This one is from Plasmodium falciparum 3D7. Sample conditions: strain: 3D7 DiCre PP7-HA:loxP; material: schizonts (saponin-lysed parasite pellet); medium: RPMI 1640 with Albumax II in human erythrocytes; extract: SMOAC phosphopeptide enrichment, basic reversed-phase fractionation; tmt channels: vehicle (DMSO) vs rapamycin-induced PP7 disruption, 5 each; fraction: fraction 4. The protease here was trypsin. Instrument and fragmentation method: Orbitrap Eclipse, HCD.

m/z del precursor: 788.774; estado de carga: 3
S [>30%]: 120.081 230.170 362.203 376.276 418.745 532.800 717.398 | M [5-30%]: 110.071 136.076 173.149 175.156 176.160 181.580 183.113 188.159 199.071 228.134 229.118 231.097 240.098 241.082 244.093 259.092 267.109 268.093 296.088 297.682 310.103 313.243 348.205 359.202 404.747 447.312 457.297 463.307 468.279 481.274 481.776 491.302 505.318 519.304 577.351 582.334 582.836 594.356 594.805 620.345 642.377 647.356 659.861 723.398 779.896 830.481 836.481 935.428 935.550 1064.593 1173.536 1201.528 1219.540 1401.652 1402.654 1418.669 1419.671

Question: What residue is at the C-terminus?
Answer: Lysine (K)

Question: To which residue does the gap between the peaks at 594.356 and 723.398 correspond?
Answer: The difference is 129.042, which corresponds to glutamate (E), residue mass 129.043.

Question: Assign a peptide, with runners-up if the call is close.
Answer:
#1 (+229.16)-VQHEIVEVEEILPEDK(+229.16) (99%)

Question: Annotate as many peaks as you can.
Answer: 110.071 is immonium H, 229.118 is internal-VE, 230.170 is cleaved tag, 231.097 is internal-EE-CO, 241.082 is internal-EE-H2O, 259.092 is internal-EE, 267.109 is internal-HE, 297.682 is b3++, 359.202 is y4++, 362.203 is b4++, 376.276 is y1, 418.745 is b5++, 457.297 is b2, 468.279 is b6++, 491.302 is y2, 532.800 is b7++, 582.334 is b8++, 582.836 is b8++ iso1, 594.356 is b3, 620.345 is y3, 717.398 is y4, 723.398 is b4, 830.481 is y5, 836.481 is b5, 935.550 is b6, 1064.593 is b7